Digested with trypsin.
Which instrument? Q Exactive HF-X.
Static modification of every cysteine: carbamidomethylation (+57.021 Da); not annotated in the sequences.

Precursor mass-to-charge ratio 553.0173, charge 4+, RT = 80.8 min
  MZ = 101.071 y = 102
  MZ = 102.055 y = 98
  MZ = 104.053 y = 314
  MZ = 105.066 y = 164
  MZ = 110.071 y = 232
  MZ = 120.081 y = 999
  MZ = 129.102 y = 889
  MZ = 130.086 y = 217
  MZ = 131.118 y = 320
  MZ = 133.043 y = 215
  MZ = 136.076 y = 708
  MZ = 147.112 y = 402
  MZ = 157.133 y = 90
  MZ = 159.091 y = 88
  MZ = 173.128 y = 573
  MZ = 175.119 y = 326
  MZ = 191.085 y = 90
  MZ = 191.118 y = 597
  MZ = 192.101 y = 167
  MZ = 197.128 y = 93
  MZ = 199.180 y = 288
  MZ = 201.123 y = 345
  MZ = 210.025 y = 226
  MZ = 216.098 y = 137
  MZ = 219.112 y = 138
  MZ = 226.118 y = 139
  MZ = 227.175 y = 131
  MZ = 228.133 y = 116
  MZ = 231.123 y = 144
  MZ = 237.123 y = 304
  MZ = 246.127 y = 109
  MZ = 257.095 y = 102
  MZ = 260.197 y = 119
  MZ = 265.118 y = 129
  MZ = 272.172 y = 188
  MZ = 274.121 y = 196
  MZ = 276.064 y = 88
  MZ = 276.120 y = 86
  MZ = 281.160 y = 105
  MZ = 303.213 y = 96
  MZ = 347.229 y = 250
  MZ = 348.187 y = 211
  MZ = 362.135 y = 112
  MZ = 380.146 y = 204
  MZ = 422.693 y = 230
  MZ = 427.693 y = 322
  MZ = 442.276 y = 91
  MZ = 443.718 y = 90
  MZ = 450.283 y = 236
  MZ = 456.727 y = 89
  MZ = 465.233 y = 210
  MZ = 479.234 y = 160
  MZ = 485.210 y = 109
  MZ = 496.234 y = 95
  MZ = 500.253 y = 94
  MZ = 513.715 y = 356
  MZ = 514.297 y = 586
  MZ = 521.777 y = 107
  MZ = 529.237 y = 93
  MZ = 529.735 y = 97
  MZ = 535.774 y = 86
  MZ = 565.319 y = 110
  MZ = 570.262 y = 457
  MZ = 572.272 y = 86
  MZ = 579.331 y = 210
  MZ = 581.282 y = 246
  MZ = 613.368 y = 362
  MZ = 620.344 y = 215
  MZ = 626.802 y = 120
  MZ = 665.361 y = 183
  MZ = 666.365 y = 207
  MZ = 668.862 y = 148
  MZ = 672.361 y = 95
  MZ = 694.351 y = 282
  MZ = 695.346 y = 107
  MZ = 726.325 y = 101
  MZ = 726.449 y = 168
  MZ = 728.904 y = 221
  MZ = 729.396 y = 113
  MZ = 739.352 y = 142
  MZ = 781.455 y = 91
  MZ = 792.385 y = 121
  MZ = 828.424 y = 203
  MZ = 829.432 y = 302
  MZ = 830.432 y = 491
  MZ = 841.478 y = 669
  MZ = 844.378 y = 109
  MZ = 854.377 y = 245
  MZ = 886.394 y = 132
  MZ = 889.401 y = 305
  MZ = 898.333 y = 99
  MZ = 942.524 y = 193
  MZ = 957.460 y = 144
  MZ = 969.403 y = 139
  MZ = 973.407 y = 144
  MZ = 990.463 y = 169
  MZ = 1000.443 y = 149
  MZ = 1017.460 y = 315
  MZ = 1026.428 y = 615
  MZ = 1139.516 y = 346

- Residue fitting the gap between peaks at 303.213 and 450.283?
  Gap of 147.070 observed, consistent with residue mass 147.068 for phenylalanine (F).

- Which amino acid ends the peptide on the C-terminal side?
  K, that is, lysine.

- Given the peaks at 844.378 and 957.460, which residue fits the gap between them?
  gap=113.082; residue=leucine or isoleucine (L/I); residue mass=113.084

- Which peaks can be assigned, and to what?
  147.112 is y1; 303.213 is y2; 450.283 is y3; 579.331 is y4; 694.351 is y5; 854.377 is y6; 427.693 is y6^2; 969.403 is y7; 485.210 is y7^2; 1026.428 is y8; 513.715 is y8^2; 1139.516 is y9; 570.262 is y9^2; 626.802 is y10^2; 219.112 is b2; 844.378 is b7; 422.693 is b7^2; 957.460 is b8; 479.234 is b8^2; 535.774 is b9^2; 129.102 is y1-H2O; 130.086 is y1-NH3; 281.160 is y4-H2O^2; 581.282 is b5-H2O; 191.118 is a2; 496.234 is int. HMNL; 102.055 is immonium E; 104.053 is immonium M; 110.071 is immonium H; 120.081 is immonium F; 133.043 is immonium C(cam)

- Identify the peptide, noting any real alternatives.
  AFDKHMNLILGDCDEFRK
Probability: 99%